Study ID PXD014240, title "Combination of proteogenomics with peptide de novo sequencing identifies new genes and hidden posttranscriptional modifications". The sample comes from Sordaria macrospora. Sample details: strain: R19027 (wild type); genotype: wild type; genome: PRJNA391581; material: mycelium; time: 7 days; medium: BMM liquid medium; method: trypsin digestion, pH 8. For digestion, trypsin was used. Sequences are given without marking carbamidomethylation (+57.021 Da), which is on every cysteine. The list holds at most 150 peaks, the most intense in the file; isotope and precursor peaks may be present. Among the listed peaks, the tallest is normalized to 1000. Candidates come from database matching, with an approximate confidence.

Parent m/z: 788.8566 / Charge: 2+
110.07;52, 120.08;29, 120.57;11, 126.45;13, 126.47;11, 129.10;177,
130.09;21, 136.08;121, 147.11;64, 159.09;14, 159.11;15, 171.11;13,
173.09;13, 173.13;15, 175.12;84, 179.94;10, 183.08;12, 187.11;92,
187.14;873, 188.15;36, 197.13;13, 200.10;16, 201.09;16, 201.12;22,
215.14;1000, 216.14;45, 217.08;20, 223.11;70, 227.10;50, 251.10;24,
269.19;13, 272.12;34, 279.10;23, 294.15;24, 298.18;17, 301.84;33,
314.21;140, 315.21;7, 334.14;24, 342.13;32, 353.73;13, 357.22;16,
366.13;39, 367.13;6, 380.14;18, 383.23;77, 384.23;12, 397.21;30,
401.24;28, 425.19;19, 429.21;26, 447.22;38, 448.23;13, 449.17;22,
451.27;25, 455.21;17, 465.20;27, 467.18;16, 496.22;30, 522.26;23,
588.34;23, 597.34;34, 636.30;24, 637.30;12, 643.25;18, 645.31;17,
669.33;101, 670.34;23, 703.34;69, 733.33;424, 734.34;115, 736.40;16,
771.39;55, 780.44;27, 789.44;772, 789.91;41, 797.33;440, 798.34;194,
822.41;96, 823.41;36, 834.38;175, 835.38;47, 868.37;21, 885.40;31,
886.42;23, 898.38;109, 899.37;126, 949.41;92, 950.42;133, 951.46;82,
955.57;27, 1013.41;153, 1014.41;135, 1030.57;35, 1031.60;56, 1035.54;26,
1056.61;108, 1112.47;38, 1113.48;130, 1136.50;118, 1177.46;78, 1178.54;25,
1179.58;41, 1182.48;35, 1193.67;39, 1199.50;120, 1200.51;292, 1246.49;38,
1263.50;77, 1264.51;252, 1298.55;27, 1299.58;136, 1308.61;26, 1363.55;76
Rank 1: TLVSYDTPGM(ox)AMM(ox)K (confidence 90%); TLVSYDTPGM(ox)AM(ox)MK (confidence 5%)
Localization is not certain.
Elemental formula: C66H109N15O23S3 | Theoretical neutral mass: 1575.6983 Da | Error: +0.2 ppm | Explained intensity: 56% | Bond coverage: 11 of 13 | Source protein: chitinase (SMACR_06074, A0A8S8ZG41) | Residues: 450-463 | Taxon: Sordaria macrospora | Precursor neutral mass: 1575.699 Da | Order not shown by the fragments: T1-L2, P8-G9
Assignments (first sequence): 215.14 = b2+, 187.14 = a2+, 797.33 = y7+, 733.33 = y7-CH4SO+, 798.34 = y7+ isotope, 129.10 = y1-H2O+, 834.38 = y8-CH4SO+, 1013.41 = y9+, 314.21 = b3+, 1014.41 = y9+ isotope, 136.08 = Y immonium, 1199.50 = y11-CH4SO+, 734.34 = y7-CH4SO+ isotope, 898.38 = y8+, 187.11 = internal VS, 949.41 = y9-CH4SO+, 1263.50 = y11+, 383.23 = b4-H2O+, 223.11 = internal SY-CO, 147.11 = y1+, 835.38 = y8-CH4SO+ isotope, 216.14 = b2+ isotope, 366.13 = internal SYD, 1112.47 = y10-CH4SO+, 1246.49 = y11-NH3+, 188.15 = a2+ isotope, 496.22 = y4+, 401.24 = b4+, 465.20 = internal VSYD, 294.15 = y2+, 251.10 = internal SY, 279.10 = internal YD, 130.09 = y1-NH3+, 217.08 = internal DT, 425.19 = y3+, 643.25 = y5+, 380.14 = internal YDT, 467.18 = internal SYDT, 159.11 = internal VS-CO, 197.13 = b2-H2O+, 384.23 = b4-H2O+ isotope, 315.21 = b3+ isotope, 367.13 = internal SYD isotope
Another precursor seems to contribute: AEAIHTQQGLLGALR, charge 2, m/z 789.44; its peaks: 175.12 = y1+, 201.09 = b2+, 272.12 = b3+, 522.26 = b5+, 955.57 = y9+, 1056.61 = y10+, 1193.67 = y11+